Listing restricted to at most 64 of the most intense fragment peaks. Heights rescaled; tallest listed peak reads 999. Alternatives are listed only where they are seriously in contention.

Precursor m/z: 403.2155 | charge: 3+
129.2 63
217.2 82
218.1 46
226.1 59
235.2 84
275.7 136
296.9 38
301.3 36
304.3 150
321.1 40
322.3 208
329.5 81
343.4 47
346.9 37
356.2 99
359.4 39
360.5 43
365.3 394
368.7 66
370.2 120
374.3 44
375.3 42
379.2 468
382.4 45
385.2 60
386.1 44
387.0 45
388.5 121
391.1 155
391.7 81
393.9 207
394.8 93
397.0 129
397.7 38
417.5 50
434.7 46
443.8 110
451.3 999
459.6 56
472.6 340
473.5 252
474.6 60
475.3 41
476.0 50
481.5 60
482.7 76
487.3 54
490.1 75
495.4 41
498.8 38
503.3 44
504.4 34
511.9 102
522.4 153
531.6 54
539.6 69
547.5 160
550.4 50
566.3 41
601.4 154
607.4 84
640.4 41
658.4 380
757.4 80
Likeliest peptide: KITEEGVEFR
Match probability: 99%
Modified residues: none | Formula: C53H86N14O18 | Calculated mass: 1206.6245 Da | Bonds covered: 5 of 9 | Protein: Queuine tRNA-ribosyltransferase (tgt, A6QHI1) | Position in protein: 108-117 | Organism: Staphylococcus aureus | Stretches of unproven order: K1-T3, F9-R10
Peak annotations: 322.3 y2, 451.3 y3, 550.4 y4, 275.7 y4^2+, 607.4 y5, 343.4 b3, 601.4 b5, 301.3 b5^2+, 658.4 b6, 757.4 b7, 379.2 b7^2+, 443.8 b8^2+, 640.4 b6-H2O, 304.3 y5^2+ or y2-H2O

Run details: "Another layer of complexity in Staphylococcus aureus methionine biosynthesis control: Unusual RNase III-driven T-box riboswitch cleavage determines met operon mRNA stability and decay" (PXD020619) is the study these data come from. The sample comes from Staphylococcus aureus subsp. aureus str. Newman. Glass-bead lysis, TCEP reduction, iodoacetamide alkylation, tryptic in-solution digest, C18 ZipTip desalting; nanoLC (20 cm C18, 180 min acetonitrile gradient) on Orbitrap Elite/Velos Pro, full scan at 60,000 resolution, top-20 CID MS/MS in ion trap. Recorded for this sample: strain: Newman; material: cells; medium: chemically defined medium without methionine; treatment: methionine addition after methionine deprivation; dose: 10 mM methionine; time: 240 min after methionine addition; method: Orbitrap Elite, label-free. Proteins were digested with trypsin. Fragmentation: CID. Expect fragment mass errors of up to 0.5 m/z.